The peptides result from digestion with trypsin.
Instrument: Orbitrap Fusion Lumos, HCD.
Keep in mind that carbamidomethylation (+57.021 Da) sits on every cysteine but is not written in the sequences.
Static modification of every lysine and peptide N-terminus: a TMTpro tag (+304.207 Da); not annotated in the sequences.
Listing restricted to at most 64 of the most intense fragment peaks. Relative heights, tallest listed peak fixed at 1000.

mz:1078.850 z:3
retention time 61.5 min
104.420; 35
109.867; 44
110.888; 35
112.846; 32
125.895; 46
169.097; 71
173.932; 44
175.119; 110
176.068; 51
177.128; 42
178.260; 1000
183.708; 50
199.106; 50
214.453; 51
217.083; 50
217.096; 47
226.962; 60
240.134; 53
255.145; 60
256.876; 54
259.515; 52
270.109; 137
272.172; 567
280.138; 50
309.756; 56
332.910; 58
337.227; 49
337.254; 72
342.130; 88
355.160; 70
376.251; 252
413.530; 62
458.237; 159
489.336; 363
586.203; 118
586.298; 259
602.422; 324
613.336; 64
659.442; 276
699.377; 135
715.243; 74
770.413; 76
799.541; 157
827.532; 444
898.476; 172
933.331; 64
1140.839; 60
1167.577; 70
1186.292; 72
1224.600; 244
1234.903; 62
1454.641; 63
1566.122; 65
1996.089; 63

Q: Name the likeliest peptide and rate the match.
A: ALLGPAPEDEDEPAADDGPGDQALGAGEPR
P(correct): 0.99

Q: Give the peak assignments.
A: 175.119 -> y1, 272.172 -> y2, 458.237 -> y4, 586.298 -> y6, 699.377 -> y7, 770.413 -> y8, 898.476 -> y9, 1167.577 -> y12, 1224.600 -> y13, 1454.641 -> y15, 376.251 -> b1, 489.336 -> b2, 602.422 -> b3, 659.442 -> b4, 827.532 -> b6, 255.145 -> y2-NH3, 799.541 -> a6, 169.097 -> int(PA), 240.134 -> int(PAA), 270.109 -> int(DGP), 342.130 -> int(PED), 355.160 -> int(PAAD), 586.203 -> int(PEDED), 715.243 -> int(PEDEDE)

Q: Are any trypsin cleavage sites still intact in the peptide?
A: Zero.

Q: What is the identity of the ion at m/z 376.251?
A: Ion: b1. m/z: 376.251. Corresponds to the first residue (A), charge 1+.

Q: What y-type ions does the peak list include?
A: y1, y2, y4, y6, y7, y8, y9, y12, y13 and y15.

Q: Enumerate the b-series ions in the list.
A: b1, b2, b3, b4 and b6.